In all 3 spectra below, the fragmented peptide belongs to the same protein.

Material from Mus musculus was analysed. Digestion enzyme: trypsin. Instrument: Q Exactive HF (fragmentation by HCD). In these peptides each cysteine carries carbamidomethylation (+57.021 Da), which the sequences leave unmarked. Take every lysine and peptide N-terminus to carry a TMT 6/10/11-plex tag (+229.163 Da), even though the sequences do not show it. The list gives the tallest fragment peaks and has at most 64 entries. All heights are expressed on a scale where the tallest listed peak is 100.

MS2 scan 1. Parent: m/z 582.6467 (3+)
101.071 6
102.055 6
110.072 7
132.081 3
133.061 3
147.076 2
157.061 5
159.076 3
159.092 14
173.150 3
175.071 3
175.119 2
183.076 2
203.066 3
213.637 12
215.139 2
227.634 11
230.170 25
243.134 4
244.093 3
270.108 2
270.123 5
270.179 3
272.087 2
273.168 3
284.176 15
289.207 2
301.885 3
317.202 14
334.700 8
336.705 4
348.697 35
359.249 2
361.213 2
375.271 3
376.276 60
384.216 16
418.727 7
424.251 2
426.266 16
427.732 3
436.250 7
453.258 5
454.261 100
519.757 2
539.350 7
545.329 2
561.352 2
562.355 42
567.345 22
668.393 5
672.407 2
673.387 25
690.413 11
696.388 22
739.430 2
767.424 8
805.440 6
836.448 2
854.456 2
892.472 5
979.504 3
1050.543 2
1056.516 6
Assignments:
376.276  y1 +K
562.355  y2 +W
690.413  y3 +Q
805.440  y4 +D
892.472  y5 +S
979.504  y6 +S
1050.543  y7 +A
317.202  b1 +S
454.261  b2 +H
227.634  b2^2
567.345  b3 +L
284.176  b3^2
696.388  b4 +E
348.697  b4^2
767.424  b5 +A
384.216  b5^2
854.456  b6 +S
427.732  b6^2
1056.516  b8 +SD
359.249  y1-NH3
545.329  y2-NH3
273.168  y2-NH3^2
672.407  y3-H2O
673.387  y3-NH3
436.250  b2-H2O
836.448  b6-H2O
418.727  b6-H2O^2
519.757  b8-H2O^2
289.207  a1
426.266  a2
539.350  a3
668.393  a4
739.430  a5
147.076  int. SS-CO
157.061  int. SS-H2O
159.076  int. AS
175.071  int. SS
203.066  int. SD
215.139  int. LE-CO
243.134  int. LE
244.093  int. DQ
101.071  immonium Q
102.055  immonium E
110.072  immonium H
159.092  immonium W
230.170  intact tag
Putative IDs:
- SHLEASSDQWK	high, 99%

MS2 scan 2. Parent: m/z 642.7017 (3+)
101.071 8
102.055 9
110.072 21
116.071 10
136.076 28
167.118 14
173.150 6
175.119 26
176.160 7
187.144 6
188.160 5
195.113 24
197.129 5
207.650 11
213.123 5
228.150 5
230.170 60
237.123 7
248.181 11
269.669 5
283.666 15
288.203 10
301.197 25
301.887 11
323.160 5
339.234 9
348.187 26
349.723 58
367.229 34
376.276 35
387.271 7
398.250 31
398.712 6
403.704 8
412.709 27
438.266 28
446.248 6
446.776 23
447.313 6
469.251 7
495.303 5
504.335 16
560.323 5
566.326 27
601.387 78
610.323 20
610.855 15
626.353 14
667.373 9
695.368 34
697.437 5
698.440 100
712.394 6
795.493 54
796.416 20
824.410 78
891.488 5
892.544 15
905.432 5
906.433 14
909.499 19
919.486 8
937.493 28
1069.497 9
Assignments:
376.276  y1 +K
504.335  y2 +Q
601.387  y3 +P
301.197  y3^2
698.440  y4 +P
349.723  y4^2
795.493  y5 +P
398.250  y5^2
892.544  y6 +P
446.776  y6^2
495.303  y7^2 +P
367.229  b1 +H
438.266  b2 +A
566.326  b3 +Q
283.666  b3^2
695.368  b4 +E
348.187  b4^2
824.410  b5 +E
412.709  b5^2
937.493  b6 +L
469.251  b6^2
403.704  b5-H2O^2
919.486  b6-H2O
339.234  a1
667.373  a4
796.416  a5
909.499  a6
167.118  int. PP-CO
195.113  int. PP
101.071  immonium Q
102.055  immonium E
110.072  immonium H
230.170  intact tag
Putative IDs:
- HAQEELPPPPPQK	high, 99%

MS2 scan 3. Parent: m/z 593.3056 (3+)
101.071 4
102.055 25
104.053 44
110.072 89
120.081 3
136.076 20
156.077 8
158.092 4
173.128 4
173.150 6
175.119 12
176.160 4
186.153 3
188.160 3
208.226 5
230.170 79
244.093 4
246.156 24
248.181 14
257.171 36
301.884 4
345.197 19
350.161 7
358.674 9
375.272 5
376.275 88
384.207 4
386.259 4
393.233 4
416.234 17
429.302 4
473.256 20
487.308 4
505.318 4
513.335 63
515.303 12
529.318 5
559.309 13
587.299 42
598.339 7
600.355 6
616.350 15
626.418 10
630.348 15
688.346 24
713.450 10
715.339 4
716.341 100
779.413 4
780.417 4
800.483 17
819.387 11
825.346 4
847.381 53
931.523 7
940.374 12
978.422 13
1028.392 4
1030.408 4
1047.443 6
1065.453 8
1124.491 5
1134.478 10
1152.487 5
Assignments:
376.275  y1 +K
513.335  y2 +H
257.171  y2^2
626.418  y3 +L
713.450  y4 +S
800.483  y5 +S
931.523  y6 +M
345.197  b1 +D
473.256  b2 +Q
587.299  b3 +N
716.341  b4 +E
847.381  b5 +M
978.422  b6 +M
1065.453  b7 +S
1152.487  b8 +S
1047.443  b7-H2O
1134.478  b8-H2O
559.309  a3
688.346  a4
819.387  a5
1124.491  a8
244.093  int. NE
101.071  immonium Q
102.055  immonium E
104.053  immonium M
110.072  immonium H
230.170  intact tag
Putative IDs:
- DQNEMMSSLHK	high, 99%

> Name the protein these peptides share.
Dystrophin (Dmd, P11531).